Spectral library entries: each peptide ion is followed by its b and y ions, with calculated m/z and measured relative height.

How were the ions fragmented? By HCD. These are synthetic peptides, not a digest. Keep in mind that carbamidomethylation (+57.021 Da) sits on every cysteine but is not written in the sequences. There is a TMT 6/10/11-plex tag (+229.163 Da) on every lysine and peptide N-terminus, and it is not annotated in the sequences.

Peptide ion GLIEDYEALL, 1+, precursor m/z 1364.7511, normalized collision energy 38
m/z 287.192; rel_int 42; assignment b1 | m/z 400.276; rel_int 86; assignment b2 | m/z 513.360; rel_int 37; assignment b3 | m/z 642.402; rel_int 26; assignment b4 | m/z 757.429; rel_int 100; assignment b5 | m/z 920.493; rel_int 17; assignment b6 | m/z 1049.535; rel_int 30; assignment b7 | m/z 1120.572; rel_int 10; assignment b8 | m/z 1233.656; rel_int 2; assignment b9

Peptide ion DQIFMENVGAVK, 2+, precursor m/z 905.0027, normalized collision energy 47
m/z 345.197; rel_int 100; assignment b1 | m/z 376.276; rel_int 30; assignment y1 | m/z 473.256; rel_int 89; assignment b2 | m/z 475.344; rel_int 10; assignment y2 | m/z 546.381; rel_int 4; assignment y3 | m/z 586.340; rel_int 30; assignment b3 | m/z 603.403; rel_int 8; assignment y4 | m/z 702.471; rel_int 2; assignment y5 | m/z 733.408; rel_int 20; assignment b4 | m/z 864.449; rel_int 6; assignment b5
m/z 993.491; rel_int 4; assignment b6 | m/z 1107.534; rel_int 3; assignment b7

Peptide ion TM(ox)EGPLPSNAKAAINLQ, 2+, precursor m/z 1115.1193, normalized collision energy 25
m/z 331.218; rel_int 4; assignment b1 | m/z 478.253; rel_int 2; assignment b2 | m/z 607.296; rel_int 16; assignment b3 | m/z 629.362; rel_int 2; assignment y6 | m/z 664.317; rel_int 4; assignment b4 | m/z 800.942; rel_int 12; assignment b11^2 | m/z 836.461; rel_int 16; assignment b12^2 | m/z 871.979; rel_int 24; assignment b13^2 | m/z 874.454; rel_int 29; assignment b6 | m/z 928.521; rel_int 65; assignment b14^2
m/z 950.014; rel_int 4; assignment y16^2 | m/z 985.543; rel_int 39; assignment b15^2 | m/z 986.620; rel_int 6; assignment y7 | m/z 1042.085; rel_int 100; assignment b16^2 | m/z 1057.657; rel_int 4; assignment y8 | m/z 1171.700; rel_int 4; assignment y9 | m/z 1172.582; rel_int 4; assignment b9 | m/z 1243.619; rel_int 4; assignment b10 | m/z 1355.784; rel_int 27; assignment y11 | m/z 1565.921; rel_int 4; assignment y13
m/z 1600.877; rel_int 2; assignment b11 | m/z 1622.943; rel_int 8; assignment y14

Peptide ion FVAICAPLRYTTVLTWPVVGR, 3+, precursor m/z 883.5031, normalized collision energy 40
m/z 175.119; rel_int 85; assignment y1 | m/z 232.140; rel_int 24; assignment y2 | m/z 331.209; rel_int 20; assignment y3 | m/z 377.239; rel_int 90; assignment b1 | m/z 430.277; rel_int 8; assignment y4 | m/z 476.307; rel_int 66; assignment b2 | m/z 527.330; rel_int 63; assignment y5 | m/z 547.344; rel_int 100; assignment b3 | m/z 629.371; rel_int 10; assignment b9^2 | m/z 660.428; rel_int 66; assignment b4
m/z 696.388; rel_int 6; assignment y12^2 | m/z 713.409; rel_int 24; assignment y6 | m/z 811.950; rel_int 33; assignment b12^2 | m/z 814.457; rel_int 30; assignment y7 | m/z 820.459; rel_int 51; assignment b5 | m/z 861.484; rel_int 32; assignment b13^2 | m/z 891.496; rel_int 58; assignment b6 | m/z 915.025; rel_int 8; assignment y16^2 | m/z 918.026; rel_int 24; assignment b14^2 | m/z 927.541; rel_int 31; assignment y8
m/z 968.550; rel_int 31; assignment b15^2 | m/z 995.041; rel_int 8; assignment y17^2 | m/z 1026.609; rel_int 19; assignment y9 | m/z 1051.583; rel_int 6; assignment y18^2 | m/z 1087.101; rel_int 15; assignment y19^2 | m/z 1101.633; rel_int 9; assignment b8 | m/z 1127.657; rel_int 22; assignment y10 | m/z 1136.635; rel_int 19; assignment y20^2 | m/z 1228.705; rel_int 26; assignment y11 | m/z 1237.695; rel_int 10; assignment b20^2
m/z 1391.768; rel_int 20; assignment y12

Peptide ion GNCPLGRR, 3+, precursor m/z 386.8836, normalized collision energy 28
m/z 166.114; rel_int 2; assignment y2^2 | m/z 175.119; rel_int 96; assignment y1 | m/z 194.624; rel_int 3; assignment y3^2 | m/z 287.192; rel_int 14; assignment b1 | m/z 299.693; rel_int 24; assignment y5^2 | m/z 331.220; rel_int 2; assignment y2 | m/z 379.708; rel_int 5; assignment y6^2 | m/z 388.242; rel_int 33; assignment y3 | m/z 401.235; rel_int 81; assignment b2 | m/z 436.730; rel_int 5; assignment y7^2
m/z 492.766; rel_int 24; assignment b7^2 | m/z 501.326; rel_int 7; assignment y4 | m/z 561.265; rel_int 100; assignment b3 | m/z 598.378; rel_int 16; assignment y5 | m/z 771.402; rel_int 4; assignment b5 | m/z 828.424; rel_int 5; assignment b6

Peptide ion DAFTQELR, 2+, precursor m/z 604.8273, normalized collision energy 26
m/z 175.119; rel_int 36; assignment y1 | m/z 288.203; rel_int 100; assignment y2 | m/z 323.680; rel_int 2; assignment y5^2 | m/z 345.197; rel_int 25; assignment b1 | m/z 397.214; rel_int 1; assignment y6^2 | m/z 416.234; rel_int 9; assignment b2 | m/z 417.246; rel_int 3; assignment y3 | m/z 545.304; rel_int 2; assignment y4 | m/z 563.303; rel_int 15; assignment b3 | m/z 646.352; rel_int 7; assignment y5
m/z 664.350; rel_int 11; assignment b4 | m/z 792.409; rel_int 14; assignment b5 | m/z 793.420; rel_int 11; assignment y6 | m/z 864.457; rel_int 20; assignment y7 | m/z 921.452; rel_int 72; assignment b6 | m/z 1034.536; rel_int 14; assignment b7